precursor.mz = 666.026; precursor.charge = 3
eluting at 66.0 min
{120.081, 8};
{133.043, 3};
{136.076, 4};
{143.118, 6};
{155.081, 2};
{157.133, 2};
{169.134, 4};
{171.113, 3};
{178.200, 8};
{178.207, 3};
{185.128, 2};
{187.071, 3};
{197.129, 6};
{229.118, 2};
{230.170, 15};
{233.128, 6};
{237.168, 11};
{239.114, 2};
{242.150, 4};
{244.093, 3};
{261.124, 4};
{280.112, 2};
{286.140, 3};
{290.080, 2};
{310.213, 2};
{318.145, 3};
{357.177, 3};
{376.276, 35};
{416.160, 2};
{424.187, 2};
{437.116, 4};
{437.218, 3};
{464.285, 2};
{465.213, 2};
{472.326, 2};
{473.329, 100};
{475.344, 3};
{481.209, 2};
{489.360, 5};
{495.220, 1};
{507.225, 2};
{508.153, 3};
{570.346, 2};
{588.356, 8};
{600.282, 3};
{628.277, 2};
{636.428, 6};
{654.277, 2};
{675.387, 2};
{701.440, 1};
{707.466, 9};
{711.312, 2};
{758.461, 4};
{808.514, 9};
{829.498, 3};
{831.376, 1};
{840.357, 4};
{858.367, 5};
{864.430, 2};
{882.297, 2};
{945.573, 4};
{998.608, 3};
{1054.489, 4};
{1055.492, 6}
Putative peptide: FGPYYTEPVIAGLDPK(tmt) [99%]
Elemental formula: C93[13C]4H143N18[15N]O26
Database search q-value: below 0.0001
Protein match: Proteasome subunit beta type-3 (Psmb3, Q9R1P1)
Position in protein: 100-115
Organism: Mus musculus
Observed mass: 1995.056 Da
Residues the ladder does not order: F1-Y4, T6-E7, P8-V9
Identified fragments:
ion	m/z
F immonium	120.081
Y immonium	136.076
GL-CO internal	143.118
GP internal	155.081
IA-CO internal	157.133
PV-CO internal	169.134
GL internal	171.113
IA internal	185.128
PV internal	197.129
LD internal	229.118
intact tag	230.170
PY-CO internal	233.128
y2²⁺	237.168
IAG internal	242.150
PY internal	261.124
GLD internal	286.140
PVI internal	310.213
GPY internal	318.145
AGLD internal	357.177
y1	376.276
PYY internal	424.187
a4	437.218
b4	465.213
y2	473.329
GPYY internal	481.209
y3-H2O	570.346
y3	588.356
a5	600.282
b5	628.277
PYYTE internal	654.277
y4	701.440
b6-H2O	711.312
y5	758.461
y6	829.498
b7-H2O	840.357
b7	858.367
b9	1054.489

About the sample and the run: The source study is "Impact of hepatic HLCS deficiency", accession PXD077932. Sampled organism(s): Mus musculus. The sample: run type: fraction series; material: liver; genotype: Hlcs floxed; time: 24 h fasted; tmt mix: eGFP-injected control and iCre-injected Hlcs liver knockout; fraction: 13. Protein cleavage by trypsin. Recorded with HCD fragmentation (instrument: Orbitrap Fusion Lumos).